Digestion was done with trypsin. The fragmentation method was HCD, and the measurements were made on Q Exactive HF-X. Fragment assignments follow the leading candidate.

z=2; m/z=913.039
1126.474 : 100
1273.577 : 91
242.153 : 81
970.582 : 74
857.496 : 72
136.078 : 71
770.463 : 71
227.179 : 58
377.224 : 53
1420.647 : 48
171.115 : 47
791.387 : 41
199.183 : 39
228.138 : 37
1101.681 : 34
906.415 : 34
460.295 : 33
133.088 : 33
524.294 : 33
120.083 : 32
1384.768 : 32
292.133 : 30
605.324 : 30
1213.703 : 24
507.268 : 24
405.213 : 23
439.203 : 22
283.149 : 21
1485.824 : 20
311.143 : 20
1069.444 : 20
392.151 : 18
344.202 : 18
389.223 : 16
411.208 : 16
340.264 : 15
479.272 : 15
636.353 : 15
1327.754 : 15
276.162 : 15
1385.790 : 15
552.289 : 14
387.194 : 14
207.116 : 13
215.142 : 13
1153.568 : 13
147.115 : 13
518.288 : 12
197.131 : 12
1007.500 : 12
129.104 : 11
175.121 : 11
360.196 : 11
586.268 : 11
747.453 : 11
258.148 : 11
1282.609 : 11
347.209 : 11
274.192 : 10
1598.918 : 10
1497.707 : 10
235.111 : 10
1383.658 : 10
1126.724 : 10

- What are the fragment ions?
  274.192 [y2]; 460.295 [y4]; 770.463 [y7]; 857.496 [y8]; 970.582 [y9]; 1213.703 [y12]; 1327.754 [y13]; 1384.768 [y14]; 1485.824 [y15]; 1598.918 [y16]; 227.179 [b2]; 340.264 [b3]; 199.183 [a2]

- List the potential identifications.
  LILTGNSGVLSPNVSVRV (prob. 90%)
Apparently also in the isolation window: LGAYFFGYDGESLEEK (2+), giving 147.115 [y1]; 171.115 [b2]; 242.153 [b3]; 276.162 [y2]; 518.288 [y4]; 552.289 [b5]; 605.324 [y5]; 791.387 [y7]; 906.415 [y8]; 1273.577 [y11]; 1420.647 [y12]